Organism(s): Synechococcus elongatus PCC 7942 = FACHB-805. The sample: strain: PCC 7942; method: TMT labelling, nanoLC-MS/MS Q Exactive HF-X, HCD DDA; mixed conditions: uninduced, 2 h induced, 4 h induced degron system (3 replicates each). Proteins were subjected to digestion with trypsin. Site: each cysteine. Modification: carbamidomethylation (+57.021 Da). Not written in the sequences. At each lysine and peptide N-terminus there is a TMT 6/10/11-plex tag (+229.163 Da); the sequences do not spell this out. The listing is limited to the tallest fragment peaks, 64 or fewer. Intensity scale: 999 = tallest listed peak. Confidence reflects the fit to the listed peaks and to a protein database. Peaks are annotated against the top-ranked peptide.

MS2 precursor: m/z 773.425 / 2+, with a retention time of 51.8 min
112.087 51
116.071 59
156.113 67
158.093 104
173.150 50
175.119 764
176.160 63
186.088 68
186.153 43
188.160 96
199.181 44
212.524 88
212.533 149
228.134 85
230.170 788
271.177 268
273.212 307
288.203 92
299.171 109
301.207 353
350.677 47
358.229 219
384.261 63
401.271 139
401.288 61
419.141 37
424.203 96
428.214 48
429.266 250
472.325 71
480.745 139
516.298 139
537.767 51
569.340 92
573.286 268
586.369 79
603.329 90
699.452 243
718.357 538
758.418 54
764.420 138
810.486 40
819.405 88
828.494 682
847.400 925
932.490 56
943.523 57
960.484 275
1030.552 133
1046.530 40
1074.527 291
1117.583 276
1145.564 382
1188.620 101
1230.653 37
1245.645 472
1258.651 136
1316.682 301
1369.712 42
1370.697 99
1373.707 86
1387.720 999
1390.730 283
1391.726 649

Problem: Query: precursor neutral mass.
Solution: 1544.835 Da, i.e. (m/z − 1.00728) × 2.

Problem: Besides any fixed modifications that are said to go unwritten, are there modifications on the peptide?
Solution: Negative.

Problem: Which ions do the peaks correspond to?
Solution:
- 175.119: y1 +R
- 288.203: y2 +I
- 401.288: y3 +I
- 472.325: y4 +A
- 586.369: y5 +N
- 699.452: y6 +I
- 828.494: y7 +E
- 943.523: y8 +D
- 1030.552: y9 +S
- 1117.583: y10 +S
- 1188.620: y11 +A
- 1245.645: y12 +G
- 301.207: b1 +A
- 358.229: b2 +G
- 429.266: b3 +A
- 516.298: b4 +S
- 603.329: b5 +S
- 718.357: b6 +D
- 847.400: b7 +E
- 960.484: b8 +I
- 1074.527: b9 +N
- 1145.564: b10 +A
- 1258.651: b11 +I
- 158.093: y1-NH3
- 271.177: y2-NH3
- 384.261: y3-NH3
- 569.340: y5-NH3
- 810.486: y7-H2O
- 273.212: a1
- 401.271: a3
- 819.405: a7
- 932.490: a8
- 1046.530: a9
- 1230.653: a11
- 764.420: precursor-H2O++
- 186.088: internal-NA
- 228.134: internal-IN
- 299.171: internal-INA
- 419.141: internal-SSDE
- 428.214: internal-EINA
- 112.087: imm. R-NH3
- 230.170: whole tag

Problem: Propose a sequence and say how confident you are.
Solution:
1. AGASSDEINAIIR (confidence 0.99)

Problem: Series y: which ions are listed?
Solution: y1, y2, y3, y4, y5, y6, y7, y8, y9, y10, y11 and y12.

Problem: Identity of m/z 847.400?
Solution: Ion: b7. m/z: 847.400. Corresponds to the first 7 residues (AGASSDE), charge 1+.